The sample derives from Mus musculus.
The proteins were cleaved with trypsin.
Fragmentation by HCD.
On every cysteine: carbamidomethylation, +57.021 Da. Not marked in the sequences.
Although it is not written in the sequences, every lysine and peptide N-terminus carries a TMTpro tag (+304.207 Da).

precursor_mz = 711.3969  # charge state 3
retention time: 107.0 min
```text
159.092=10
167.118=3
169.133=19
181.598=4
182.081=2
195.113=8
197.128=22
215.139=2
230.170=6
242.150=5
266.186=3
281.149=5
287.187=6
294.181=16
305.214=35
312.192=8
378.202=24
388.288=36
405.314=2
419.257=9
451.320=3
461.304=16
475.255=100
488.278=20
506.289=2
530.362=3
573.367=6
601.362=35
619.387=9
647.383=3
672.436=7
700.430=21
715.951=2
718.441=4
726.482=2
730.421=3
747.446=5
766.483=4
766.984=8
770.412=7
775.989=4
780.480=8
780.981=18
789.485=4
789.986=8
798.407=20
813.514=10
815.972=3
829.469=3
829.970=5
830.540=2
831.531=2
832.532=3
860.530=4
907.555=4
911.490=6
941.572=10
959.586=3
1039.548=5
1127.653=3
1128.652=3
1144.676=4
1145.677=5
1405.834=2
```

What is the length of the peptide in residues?
12 amino acid residues.

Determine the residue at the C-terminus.
The residue is tyrosine (Y).

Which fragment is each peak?
- 182.081: y1 +Y
- 281.149: y2 +V
- 378.202: y3 +P
- 475.255: y4 +P
- 907.555: y5 +K
- 419.257: b1 +N
- 798.407: b4 +S[Phospho]LV
- 911.490: b5 +L
- 1039.548: b6 +Q
- 829.469: b8(2+) +WK
- 488.278: b2-H3PO4
- 601.362: b3-H3PO4
- 700.430: b4-H3PO4
- 813.514: b5-H3PO4
- 941.572: b6-H3PO4
- 1127.653: b7-H3PO4
- 780.480: b8-H3PO4(2+)
- 770.412: a4
- 167.118: int PP-CO
- 169.133: int PV-CO
- 195.113: int PP
- 197.128: int PV
- 242.150: int LQ
- 294.181: int PPV
- 530.362: int KP
- 619.387: int WK
- 726.482: int KPPV
- 747.446: int QWK
- 860.530: int LQWK
- 159.092: imm(W)
- 305.214: intact tag
- 829.970: b8(2+) iso1
- 1128.652: b7-H3PO4 iso1

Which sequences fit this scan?
NS[Phospho]LVLQWKPPVY
How sure: 0.99
Close rivals: none

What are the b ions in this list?
b1, b4, b5, b6 and b8.

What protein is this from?
Myomesin-1 (Myom1, Q62234), residues 1035 to 1046.